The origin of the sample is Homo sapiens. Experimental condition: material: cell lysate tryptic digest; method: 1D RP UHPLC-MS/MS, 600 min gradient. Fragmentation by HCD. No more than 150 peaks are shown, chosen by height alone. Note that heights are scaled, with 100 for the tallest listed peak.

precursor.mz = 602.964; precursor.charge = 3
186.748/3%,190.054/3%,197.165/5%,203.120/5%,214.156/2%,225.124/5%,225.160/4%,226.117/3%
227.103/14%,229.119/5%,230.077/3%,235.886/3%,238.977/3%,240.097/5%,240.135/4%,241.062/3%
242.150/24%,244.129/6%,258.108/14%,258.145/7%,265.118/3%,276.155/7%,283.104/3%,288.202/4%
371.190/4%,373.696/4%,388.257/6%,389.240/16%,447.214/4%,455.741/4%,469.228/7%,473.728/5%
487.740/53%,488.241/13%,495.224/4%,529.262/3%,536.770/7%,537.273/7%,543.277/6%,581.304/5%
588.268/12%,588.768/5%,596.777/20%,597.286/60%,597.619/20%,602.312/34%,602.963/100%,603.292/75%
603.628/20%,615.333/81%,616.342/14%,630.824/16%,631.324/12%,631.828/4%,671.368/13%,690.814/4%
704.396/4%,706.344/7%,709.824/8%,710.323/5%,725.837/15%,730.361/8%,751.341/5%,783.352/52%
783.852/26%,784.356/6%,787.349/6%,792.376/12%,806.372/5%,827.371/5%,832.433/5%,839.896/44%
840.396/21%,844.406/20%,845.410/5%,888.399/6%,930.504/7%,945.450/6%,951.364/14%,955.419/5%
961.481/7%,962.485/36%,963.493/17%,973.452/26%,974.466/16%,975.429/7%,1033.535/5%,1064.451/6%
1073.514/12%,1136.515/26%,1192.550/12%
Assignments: 276.155 y2, 389.240 y3, 615.333 y5, 730.361 y6, 844.406 y7, 973.452 y8, 1136.515 y9, 725.837 y12^2, 783.352 y13^2, 839.896 y14^2, 543.277 b5, 671.368 b6, 1192.550 b10, 596.777 b10^2, 709.824 b12^2, 258.145 y2-H2O, 827.371 y7-NH3, 225.160 b2-NH3, 473.728 b8-NH3^2, 588.268 b10-NH3^2, 597.286 prec-NH3^3, 602.963 prec^3, 227.103 PE internal, 229.119 LD internal, 230.077 ND internal, 244.129 DK internal, 469.228 PELE internal, 588.768 b10-NH3^2 13C, 597.619 prec-NH3^3 13C, 603.292 prec^3 13C, 603.628 prec^3 13C2, 616.342 y5 13C, 710.323 b12^2 13C, 783.852 y13^2 13C, 784.356 y13^2 13C2, 840.396 y14^2 13C, 845.410 y7 13C
Best match: KLDADKYENDPELEK, probability 0.99
Molecular formula: C78H123N19O30
Calculated monoisotopic mass: 1805.8683 Da
Organism: Homo sapiens
Precursor neutral mass: 1805.870 Da
Order not shown by the fragments: A4-D5, P11-E12, E14-K15